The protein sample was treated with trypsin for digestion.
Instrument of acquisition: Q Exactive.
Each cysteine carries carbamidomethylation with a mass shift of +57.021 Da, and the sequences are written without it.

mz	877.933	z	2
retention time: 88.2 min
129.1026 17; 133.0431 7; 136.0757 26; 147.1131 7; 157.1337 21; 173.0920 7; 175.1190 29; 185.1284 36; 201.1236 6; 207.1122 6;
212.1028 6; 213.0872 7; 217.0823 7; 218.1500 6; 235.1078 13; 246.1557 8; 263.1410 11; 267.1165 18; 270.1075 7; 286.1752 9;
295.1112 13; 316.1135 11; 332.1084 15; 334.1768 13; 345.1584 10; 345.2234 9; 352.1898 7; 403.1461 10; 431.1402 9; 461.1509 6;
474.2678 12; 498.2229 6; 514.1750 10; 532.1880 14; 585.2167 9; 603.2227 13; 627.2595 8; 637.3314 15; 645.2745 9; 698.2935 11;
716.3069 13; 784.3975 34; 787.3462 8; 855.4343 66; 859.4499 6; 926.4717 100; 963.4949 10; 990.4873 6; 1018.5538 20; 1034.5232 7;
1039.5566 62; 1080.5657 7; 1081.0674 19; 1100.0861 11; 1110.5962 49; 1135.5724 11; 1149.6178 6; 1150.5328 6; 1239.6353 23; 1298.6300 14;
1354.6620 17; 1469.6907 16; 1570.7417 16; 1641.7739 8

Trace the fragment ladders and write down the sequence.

Precursor record: m/z 877.933 | charge 2+ | neutral mass 1753.851 Da.

In the y series, reading runs from the C-terminus and begins at water plus a proton (19.018):
y1 175.1190: +156.1012 = R
y2 246.1557: +71.0367 = A
y3 345.2234: +99.0677 = V
y4 474.2678: +129.0444 = E
y5 637.3314: +163.0636 = Y
y6 784.3975: +147.0661 = F
y7 855.4343: +71.0368 = A
y8 926.4717: +71.0374 = A
y9 1039.5566: +113.0849 = L/I
y10 1110.5962: +71.0396 = A
y11 1239.6353: +129.0391 = E
y12 1354.6620: +115.0267 = D
y13 1469.6907: +115.0287 = D
y14 1570.7417: +101.0510 = T
y15 1641.7739: +71.0322 = A
Remaining mass between the last y ion and MH+: 113.08 = L/I

b-ion series, N-terminus onward, starting at 1.007 (a proton):
b2 185.1284: +184.1211 = perhaps A + L/I (order unknown)
b3 286.1752: +101.0468 = T
b ion 645.2745: +359.0993 = an open gap
b ion 716.3069: +71.0324 = A

The matched peptide is IATDDEALAAFYEVAR, calculated mass 1753.852 Da. The masses do not tell L from I, so that choice is not read from the ladders.

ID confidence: near certain
Fragment assignments: y8 926.4717 | y7 855.4343 | y9 1039.5566 | y10 1110.5962 | b2 185.1284 | y6 784.3975 | y1 175.1190 | imm Y 136.0757 | y11 1239.6353 | a2 157.1337 | y12 1354.6620 | y14 1570.7417 | y13 1469.6907 | y5 637.3314 | internal TDD 332.1084 | b7 716.3069 | y4 474.2678 | internal DEA 316.1135 | b7-H2O 698.2935 | internal ATDD 403.1461 | b3 286.1752 | internal DDEA 431.1402 | y3 345.2234 | b6 645.2745 | y2 246.1557 | b6-H2O 627.2595 | y15 1641.7739 | internal AT 173.0920 | internal TD 217.0823 | internal TDDE 461.1509 | b5-H2O 498.2229
Looks chimeric with: ALCLYTAFIQDGVER (2+), giving b3 345.1584 | y8 963.4949 | y9 1034.5232 | y10 1135.5724 | y11 1298.6300